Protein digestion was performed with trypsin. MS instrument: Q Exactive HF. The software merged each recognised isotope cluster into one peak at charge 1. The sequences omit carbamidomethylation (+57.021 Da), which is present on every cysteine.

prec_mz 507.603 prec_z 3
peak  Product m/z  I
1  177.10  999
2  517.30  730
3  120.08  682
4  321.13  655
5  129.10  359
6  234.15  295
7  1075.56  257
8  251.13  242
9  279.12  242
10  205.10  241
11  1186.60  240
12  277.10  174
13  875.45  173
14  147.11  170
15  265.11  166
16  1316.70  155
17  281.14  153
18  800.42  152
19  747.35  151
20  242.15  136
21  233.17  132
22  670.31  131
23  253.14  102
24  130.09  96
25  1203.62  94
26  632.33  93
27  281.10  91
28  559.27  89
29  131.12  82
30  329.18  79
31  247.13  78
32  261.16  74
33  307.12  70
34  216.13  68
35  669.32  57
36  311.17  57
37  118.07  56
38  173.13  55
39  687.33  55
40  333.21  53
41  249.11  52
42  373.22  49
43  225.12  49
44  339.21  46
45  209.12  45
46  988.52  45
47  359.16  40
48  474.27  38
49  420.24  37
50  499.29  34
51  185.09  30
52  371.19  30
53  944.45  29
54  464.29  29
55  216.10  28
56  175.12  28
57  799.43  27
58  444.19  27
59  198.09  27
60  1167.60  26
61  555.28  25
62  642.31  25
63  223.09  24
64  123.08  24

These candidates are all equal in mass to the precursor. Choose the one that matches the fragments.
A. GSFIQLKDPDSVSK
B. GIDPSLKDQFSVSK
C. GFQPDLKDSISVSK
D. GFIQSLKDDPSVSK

GFIQSLKDDPSVSK, choice D. The number of matched b and y ions is 8 for A, 4 for B, 6 for C and 13 for D.

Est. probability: 99%
Labelled peaks: 147.11 y1 | 234.15 y2 | 333.21 y3 | 420.24 y4 | 517.30 y5 | 632.33 y6 | 747.35 y7 | 875.45 y8 | 988.52 y9 | 1075.56 y10 | 1203.62 y11 | 1316.70 y12 | 205.10 b2 | 129.10 y1-H2O | 130.09 y1-NH3 | 216.13 y2-H2O | 1186.60 y11-NH3 | 177.10 a2 | 185.09 int PS | 198.09 int QS-H2O | 216.10 int QS | 233.17 int FI-CO | 242.15 int IQ | 261.16 int FI | 311.17 int IQS-H2O | 329.18 int IQS | 359.16 int KDD | 371.19 int PSVS | 120.08 imm. F